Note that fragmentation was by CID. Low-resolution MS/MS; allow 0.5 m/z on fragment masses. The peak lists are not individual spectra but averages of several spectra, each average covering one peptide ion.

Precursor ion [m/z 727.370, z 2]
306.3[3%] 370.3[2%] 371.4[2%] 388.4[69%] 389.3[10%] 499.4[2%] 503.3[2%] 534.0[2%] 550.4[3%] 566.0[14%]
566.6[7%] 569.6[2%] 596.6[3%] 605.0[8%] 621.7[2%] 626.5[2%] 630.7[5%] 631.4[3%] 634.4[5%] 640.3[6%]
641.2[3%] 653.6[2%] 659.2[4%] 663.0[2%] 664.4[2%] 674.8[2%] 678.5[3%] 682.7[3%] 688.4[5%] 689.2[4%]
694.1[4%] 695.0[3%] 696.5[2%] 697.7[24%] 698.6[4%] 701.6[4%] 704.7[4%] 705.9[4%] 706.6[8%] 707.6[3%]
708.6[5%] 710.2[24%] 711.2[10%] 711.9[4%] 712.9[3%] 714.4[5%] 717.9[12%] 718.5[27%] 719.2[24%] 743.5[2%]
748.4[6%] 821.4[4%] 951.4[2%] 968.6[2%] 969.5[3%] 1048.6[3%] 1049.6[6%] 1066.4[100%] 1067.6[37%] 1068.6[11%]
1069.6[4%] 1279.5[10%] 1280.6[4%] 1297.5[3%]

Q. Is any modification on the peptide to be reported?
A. Modifications to report: none.

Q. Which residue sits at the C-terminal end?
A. R = arginine.

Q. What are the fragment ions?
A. {"y4": 388.4, "y5 +D": 503.3, "y6 +M": 634.4, "y7 +N": 748.4, "y10^2+ +ILR": 566.0, "b5": 550.4, "b6 +R": 706.6, "b9 +NMD": 1066.4, "b11^2+ +AA": 605.0, "b12 +A": 1279.5, "y4-18": 370.3, "b3-18": 306.3, "b6-18": 688.4, "b9-18": 1048.6, "b9-17": 1049.6, "a6": 678.5, "prec-18^2+": 718.5, "y4 M+1": 389.3, "b6 M+1": 707.6, "b9 M+1": 1067.6, "b12 M+1": 1280.6}

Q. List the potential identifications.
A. HGEILRNMDAAAR
Posterior probability: 99%
Other candidates: none

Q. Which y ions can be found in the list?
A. y4, y5, y6, y7 and y10.

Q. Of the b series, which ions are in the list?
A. b5, b6, b9, b11 and b12.